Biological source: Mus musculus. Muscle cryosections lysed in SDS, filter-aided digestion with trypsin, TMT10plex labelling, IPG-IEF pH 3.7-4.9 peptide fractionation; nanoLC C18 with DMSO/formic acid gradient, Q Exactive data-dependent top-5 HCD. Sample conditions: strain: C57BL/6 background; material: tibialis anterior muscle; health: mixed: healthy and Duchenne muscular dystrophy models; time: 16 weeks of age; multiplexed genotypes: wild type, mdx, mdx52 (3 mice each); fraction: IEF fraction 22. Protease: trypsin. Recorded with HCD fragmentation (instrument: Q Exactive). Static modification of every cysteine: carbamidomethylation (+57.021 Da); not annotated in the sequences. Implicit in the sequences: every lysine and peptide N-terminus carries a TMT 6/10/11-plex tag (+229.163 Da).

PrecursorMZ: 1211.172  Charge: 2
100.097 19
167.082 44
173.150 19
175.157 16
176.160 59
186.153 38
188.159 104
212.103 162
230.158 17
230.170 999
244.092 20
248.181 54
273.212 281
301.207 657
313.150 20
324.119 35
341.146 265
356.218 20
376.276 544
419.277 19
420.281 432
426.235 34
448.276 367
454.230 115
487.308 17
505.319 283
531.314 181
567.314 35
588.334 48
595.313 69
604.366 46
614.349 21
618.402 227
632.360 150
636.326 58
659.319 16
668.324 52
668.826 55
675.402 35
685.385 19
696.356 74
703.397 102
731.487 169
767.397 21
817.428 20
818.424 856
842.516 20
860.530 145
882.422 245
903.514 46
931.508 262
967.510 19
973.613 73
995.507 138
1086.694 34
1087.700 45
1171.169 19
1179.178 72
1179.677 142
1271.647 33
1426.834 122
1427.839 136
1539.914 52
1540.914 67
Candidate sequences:
* AFM[Oxidation]TADLPNELIELLEK - 99%
Mods: oxidation on M3
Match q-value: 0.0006
Measured neutral mass: 2420.329 Da
Stretches of unproven order: P8-E10
Fragment assignments: intact tag (230.170); b6-CH4SO (818.424); b1 (301.207); y1 (376.276); a2 (420.281); b2 (448.276); y2 (505.319); a1 (273.212); internal-PNE (341.146); b7-CH4SO (931.508); b6 (882.422); y3 (618.402); b3-CH4SO (531.314); y4 (731.487); internal-PN (212.103); b4-CH4SO (632.360); y5 (860.530); p-CH4SO++ 13C (1179.677); b7 (995.507); y10 13C (1427.839); y10 (1426.834); internal-LPNE (454.230); b5-CH4SO (703.397); b4 (696.356); y6 (973.613); p-CH4SO++ (1179.178); b3 (595.313); y11 13C (1540.914); y11 (1539.914); y7 13C (1087.700); a3 (567.314); y7 (1086.694); b10-CH4SO (1271.647); b5 (767.397); internal-NE (244.092); internal-ELI (356.218); y5-H2O (842.516); a7 (967.510); y2-H2O (487.308)